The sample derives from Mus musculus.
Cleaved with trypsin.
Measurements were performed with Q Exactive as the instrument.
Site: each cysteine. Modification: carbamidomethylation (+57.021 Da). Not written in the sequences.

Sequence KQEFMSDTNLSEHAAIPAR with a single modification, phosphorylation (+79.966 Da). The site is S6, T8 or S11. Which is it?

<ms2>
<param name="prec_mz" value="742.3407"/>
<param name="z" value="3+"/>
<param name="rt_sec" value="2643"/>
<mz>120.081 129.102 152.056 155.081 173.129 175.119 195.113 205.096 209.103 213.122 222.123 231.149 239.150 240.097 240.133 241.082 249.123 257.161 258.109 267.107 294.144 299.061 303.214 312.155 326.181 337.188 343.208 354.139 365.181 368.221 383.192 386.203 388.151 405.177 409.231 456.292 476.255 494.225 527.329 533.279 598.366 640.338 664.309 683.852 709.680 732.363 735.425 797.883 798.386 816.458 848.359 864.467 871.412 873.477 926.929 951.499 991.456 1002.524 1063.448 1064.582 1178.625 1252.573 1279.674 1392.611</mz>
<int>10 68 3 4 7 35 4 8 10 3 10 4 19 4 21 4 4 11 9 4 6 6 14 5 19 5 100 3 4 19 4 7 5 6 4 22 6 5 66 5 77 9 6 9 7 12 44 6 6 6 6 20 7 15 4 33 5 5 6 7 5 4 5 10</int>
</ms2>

S6 is the site: KQEFMS[+79.9663]DTNLSEHAAIPAR. The ion evidence from y12 2+ at 640.338 and y12 at 1279.674 matches a modified S6 and not a modification on T8. y12 2+ at 640.338, y9 at 951.499 and y10 at 1064.582 can be explained by S6 but not by S11.

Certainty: 0.99
Peak assignments:
m/z 175.119: y1
m/z 343.208: y3
m/z 456.292: y4
m/z 527.329: y5
m/z 598.366: y6
m/z 735.425: y7
m/z 368.221: y7 2+
m/z 864.467: y8
m/z 951.499: y9
m/z 476.255: y9 2+
m/z 1064.582: y10
m/z 1178.625: y11
m/z 1279.674: y12
m/z 640.338: y12 2+
m/z 257.161: b2
m/z 386.203: b3
m/z 664.309: b5
m/z 326.181: y3-NH3
m/z 732.363: y14-H3PO4 2+
m/z 797.883: y15-H3PO4 2+
m/z 871.412: y16-H3PO4 2+
m/z 239.150: b2-H2O
m/z 240.133: b2-NH3
m/z 120.081: b2-H2O 2+
m/z 848.359: b7-H3PO4
m/z 1063.448: b9-H3PO4
m/z 1392.611: b12-H3PO4
m/z 709.680: precursor-H3PO4 3+
m/z 209.103: int. HA
m/z 240.097: int. QE-H2O
m/z 258.109: int. QE
m/z 267.107: int. EH
m/z 354.139: int. SEH
m/z 405.177: int. QEF
m/z 798.386: y15-H3PO4 2+ isotope